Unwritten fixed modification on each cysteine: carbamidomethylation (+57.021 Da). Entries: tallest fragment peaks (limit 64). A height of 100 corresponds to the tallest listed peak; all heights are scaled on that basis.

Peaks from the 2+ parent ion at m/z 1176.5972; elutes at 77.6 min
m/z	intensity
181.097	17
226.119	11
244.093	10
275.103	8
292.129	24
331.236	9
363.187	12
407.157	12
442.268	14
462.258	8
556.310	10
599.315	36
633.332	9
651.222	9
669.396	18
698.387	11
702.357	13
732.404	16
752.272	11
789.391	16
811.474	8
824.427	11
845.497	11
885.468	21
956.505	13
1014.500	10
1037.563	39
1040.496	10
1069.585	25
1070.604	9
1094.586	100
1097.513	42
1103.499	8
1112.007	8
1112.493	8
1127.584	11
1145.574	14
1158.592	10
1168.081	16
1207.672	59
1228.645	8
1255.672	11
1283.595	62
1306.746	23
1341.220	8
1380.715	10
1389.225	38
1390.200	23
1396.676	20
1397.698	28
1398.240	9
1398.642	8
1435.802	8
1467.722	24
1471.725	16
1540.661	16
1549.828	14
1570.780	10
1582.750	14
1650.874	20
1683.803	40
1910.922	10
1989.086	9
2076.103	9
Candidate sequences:
  ALKENITDAIWGSESNYEAIK | 99%
PTMs: none
Theoretical neutral mass: 2351.1645 Da
Precursor error: +6.5 ppm
Backbone bonds with an ion: 11 of 20
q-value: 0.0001
Taxon: Homo sapiens
Measured neutral mass: 2351.180 Da
Ions assigned: 1283.595 -> y11 | 1097.513 -> y10 | 1683.803 -> y15 | 1069.585 -> b10 | 1467.722 -> y13 | 885.468 -> b8 | 1396.676 -> y12 | 669.396 -> b6 | 1168.081 -> precursor-NH3²⁺ | 1582.750 -> y14 | 442.268 -> b4 | 956.505 -> b9 | 407.157 -> internal NYE | 1255.672 -> b11 | 824.427 -> y7 | 1910.922 -> y17 | 1040.496 -> y9 | 556.310 -> b5 | 331.236 -> y3

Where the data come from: Organism of origin: Homo sapiens. Sample conditions: material: cells; extract: anti-Flag immunoprecipitation. The sample was digested using trypsin. Precursors were fragmented using HCD; instrument: Q Exactive HF.